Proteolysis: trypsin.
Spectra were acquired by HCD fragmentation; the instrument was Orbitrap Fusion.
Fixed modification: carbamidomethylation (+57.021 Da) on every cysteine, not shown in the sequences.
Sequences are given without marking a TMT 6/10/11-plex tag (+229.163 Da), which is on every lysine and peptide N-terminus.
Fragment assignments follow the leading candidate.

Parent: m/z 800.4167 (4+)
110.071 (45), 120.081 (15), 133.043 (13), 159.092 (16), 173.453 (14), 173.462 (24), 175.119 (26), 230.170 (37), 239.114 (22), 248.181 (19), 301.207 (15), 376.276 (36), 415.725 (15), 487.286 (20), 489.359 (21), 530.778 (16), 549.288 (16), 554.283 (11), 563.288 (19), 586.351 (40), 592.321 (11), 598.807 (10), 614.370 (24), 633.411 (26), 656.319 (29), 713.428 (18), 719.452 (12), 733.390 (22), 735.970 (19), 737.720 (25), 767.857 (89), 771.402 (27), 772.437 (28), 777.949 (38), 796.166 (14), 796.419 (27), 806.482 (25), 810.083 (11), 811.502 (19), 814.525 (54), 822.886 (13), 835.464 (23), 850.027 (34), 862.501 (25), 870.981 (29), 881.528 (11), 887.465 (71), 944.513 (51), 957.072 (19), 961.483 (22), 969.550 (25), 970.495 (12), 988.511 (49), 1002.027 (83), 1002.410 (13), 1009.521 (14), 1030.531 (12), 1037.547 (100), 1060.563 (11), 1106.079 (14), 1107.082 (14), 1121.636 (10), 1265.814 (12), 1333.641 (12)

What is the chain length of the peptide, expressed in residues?
Residues: 23.

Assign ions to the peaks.
175.119 -> y1 +R, 811.502 -> y7, 1265.814 -> y9 +PK, 633.411 -> y9^2+, 713.428 -> y10^2+ +C, 777.949 -> y11^2+ +E, 835.464 -> y12^2+ +D, 870.981 -> y13^2+ +A, 944.513 -> y14^2+ +F, 1002.027 -> y15^2+ +D, 1037.547 -> y16^2+ +A, 1106.079 -> y17^2+ +H, 737.720 -> y17^3+, 771.402 -> y18^3+ +T, 301.207 -> b1 +A, 487.286 -> b2 +W, 586.351 -> b3 +V, 772.437 -> b4 +W, 887.465 -> b5 +N(deam), 988.511 -> b6 +T, 563.288 -> b7^2+ +H, 598.807 -> b8^2+ +A, 656.319 -> b9^2+ +D, 822.886 -> b12^2+ +FAD, 970.495 -> b6-H2O, 554.283 -> b7-H2O^2+, 796.166 -> p-NH3^4+, 239.114 -> TH internal, 110.071 -> H immonium, 120.081 -> F immonium, 133.043 -> C(cam) immonium, 159.092 -> W immonium, 230.170 -> tag ion, 796.419 -> p-NH3^4+ iso1

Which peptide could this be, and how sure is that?
AWVWN(deam)THADFADECPKPELLAIR
Match probability: 99%
Not ruled out: n/a

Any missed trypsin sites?
None were missed.

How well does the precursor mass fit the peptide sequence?
theoretical_mz=800.4166; error=+0.1 ppm.